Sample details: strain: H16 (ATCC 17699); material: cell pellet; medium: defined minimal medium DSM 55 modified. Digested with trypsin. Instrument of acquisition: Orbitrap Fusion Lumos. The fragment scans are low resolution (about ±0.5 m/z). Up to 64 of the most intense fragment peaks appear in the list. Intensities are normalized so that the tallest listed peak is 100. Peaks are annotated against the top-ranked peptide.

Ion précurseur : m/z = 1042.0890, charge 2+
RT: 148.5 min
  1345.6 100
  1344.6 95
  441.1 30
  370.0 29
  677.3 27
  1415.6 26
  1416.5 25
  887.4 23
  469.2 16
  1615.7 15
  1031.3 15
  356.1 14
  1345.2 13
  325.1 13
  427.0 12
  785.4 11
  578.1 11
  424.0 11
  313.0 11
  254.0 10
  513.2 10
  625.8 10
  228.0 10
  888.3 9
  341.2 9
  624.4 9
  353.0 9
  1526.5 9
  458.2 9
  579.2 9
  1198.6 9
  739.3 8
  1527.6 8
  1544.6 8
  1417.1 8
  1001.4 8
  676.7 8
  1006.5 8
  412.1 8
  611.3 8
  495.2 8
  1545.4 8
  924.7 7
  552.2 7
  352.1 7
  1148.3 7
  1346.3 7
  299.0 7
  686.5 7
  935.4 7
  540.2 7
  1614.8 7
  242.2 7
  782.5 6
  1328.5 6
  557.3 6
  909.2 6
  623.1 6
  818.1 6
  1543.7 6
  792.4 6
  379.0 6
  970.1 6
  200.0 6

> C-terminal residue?
Lysine, symbol K.

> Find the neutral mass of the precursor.
The calculation (m/z − 1.00728) × 2 returns 2082.163 Da.

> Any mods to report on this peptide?
No, nothing to report.

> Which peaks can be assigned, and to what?
y5 at 578.1, y6 +V at 677.3, y8 +PI at 887.4, y9 +N at 1001.4, y11^2+ +VF at 624.4, y12 +P at 1344.6, y13 +A at 1415.6, y14 +Q at 1543.7, y15 +A at 1614.8, b2 +VQ at 228.0, b3 +A at 299.0, b4 +G at 356.1, b5 +L at 469.2, b6 +A at 540.2, b8 +QA at 739.3, b10 +PV at 935.4, y2-18 at 242.2, a2 at 200.0, a5 at 441.1, y8 isotope at 888.3, y13 isotope at 1416.5

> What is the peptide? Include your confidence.
- VQAGLAQAPVFNPIVGNFLK (near certain, 99%)

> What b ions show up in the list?
b2, b3, b4, b5, b6, b8 and b10.

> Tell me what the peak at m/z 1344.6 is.
mz=1344.6; ion=y12; description=the last 12 residues (PVFNPIVGNFLK), charge 1+

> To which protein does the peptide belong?
N-acetyl-gamma-glutamyl-phosphate reductase (argC1, Q0KF49), residues 187 to 206.